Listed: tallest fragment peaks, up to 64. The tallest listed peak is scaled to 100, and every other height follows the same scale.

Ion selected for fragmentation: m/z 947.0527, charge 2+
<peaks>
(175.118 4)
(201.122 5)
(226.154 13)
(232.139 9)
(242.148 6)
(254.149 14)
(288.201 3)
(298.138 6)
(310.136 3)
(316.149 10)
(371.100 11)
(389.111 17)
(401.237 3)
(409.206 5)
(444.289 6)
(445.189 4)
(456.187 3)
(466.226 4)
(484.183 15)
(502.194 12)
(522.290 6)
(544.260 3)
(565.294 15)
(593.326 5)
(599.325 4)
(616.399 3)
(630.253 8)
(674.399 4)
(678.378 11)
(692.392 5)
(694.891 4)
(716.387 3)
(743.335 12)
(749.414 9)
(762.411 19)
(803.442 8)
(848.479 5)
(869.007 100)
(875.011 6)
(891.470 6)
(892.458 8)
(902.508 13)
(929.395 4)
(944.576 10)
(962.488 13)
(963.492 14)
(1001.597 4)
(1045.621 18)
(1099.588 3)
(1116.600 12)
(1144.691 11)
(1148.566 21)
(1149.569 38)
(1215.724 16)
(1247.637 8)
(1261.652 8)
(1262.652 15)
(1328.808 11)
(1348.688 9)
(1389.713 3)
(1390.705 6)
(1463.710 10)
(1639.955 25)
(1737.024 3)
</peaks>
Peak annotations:
616.399,y6
944.576,y10
1045.621,y11 +T
1144.691,y12 +V
1215.724,y13 +A
1328.808,y14 +L
1639.955,y17 +PDV
869.007,y18++ +P
254.149,b2 +[+57.0215]-VP
466.226,b4 +PD
565.294,b5 +V
678.378,b6 +L
749.414,b7 +A
848.479,b8 +V
201.122,y2-NH3
226.154,a2
310.136,PPD internal
409.206,PPDV internal
522.290,PPDVL internal
593.326,PPDVLA internal
Hits:
  [+57.0215]-VPPDVLAVTGASLATLLAK | fairly high, 90%
Mods: carbamidomethylation on the N-terminus
Chemical formula: C86H149N21O26
Calculated monoisotopic mass: 1892.0983 Da
Precursor mass error: -3.9 ppm
Bonds covered: 9 of 18

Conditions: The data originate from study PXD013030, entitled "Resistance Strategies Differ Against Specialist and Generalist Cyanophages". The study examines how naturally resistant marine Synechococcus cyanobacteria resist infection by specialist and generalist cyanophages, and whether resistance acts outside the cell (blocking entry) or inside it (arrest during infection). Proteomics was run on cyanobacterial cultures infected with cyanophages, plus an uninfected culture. Sample details: organism: Synechococcus; treatment: cyanophage infection. Enzyme: trypsin. The mass spectrometer used was Q Exactive, with HCD as the fragmentation method.